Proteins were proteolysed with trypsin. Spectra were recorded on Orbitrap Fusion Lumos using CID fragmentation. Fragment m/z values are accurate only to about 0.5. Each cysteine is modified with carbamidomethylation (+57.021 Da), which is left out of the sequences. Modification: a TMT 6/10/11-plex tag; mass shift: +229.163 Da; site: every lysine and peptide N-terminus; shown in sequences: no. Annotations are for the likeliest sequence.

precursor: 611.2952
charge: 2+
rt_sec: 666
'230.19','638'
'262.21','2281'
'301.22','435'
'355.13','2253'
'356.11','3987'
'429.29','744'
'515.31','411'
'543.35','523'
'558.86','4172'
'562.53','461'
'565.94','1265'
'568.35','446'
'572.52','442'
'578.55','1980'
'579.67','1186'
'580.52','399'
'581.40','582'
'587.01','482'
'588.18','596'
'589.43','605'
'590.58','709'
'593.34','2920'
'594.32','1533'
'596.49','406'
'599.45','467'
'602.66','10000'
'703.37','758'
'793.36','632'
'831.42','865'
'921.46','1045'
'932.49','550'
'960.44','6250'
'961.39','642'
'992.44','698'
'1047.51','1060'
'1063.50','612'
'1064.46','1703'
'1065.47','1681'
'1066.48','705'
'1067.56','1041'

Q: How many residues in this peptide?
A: 8 residues in total.

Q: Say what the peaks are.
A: 262.21 = y(2), 793.36 = y(6), 921.46 = y(7), 301.22 = b(1), 429.29 = b(2), 543.35 = b(3), 703.37 = b(4), 831.42 = b(5), 960.44 = b(6), 1047.51 = b(7), 515.31 = a(3), 932.49 = a(6), 602.66 = prec-H2O 2+, 961.39 = b(6) isotope

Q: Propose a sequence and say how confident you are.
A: AQNCQESR 99%

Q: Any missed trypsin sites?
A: No.

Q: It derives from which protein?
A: CWF19-like protein 2 (CWF19L2, Q2TBE0), residues 296 to 303.

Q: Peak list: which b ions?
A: b1, b2, b3, b4, b5, b6 and b7.

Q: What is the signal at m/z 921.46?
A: Peak at m/z 921.46, assigned y(7): the last 7 residues (QNCQESR), charge 1+.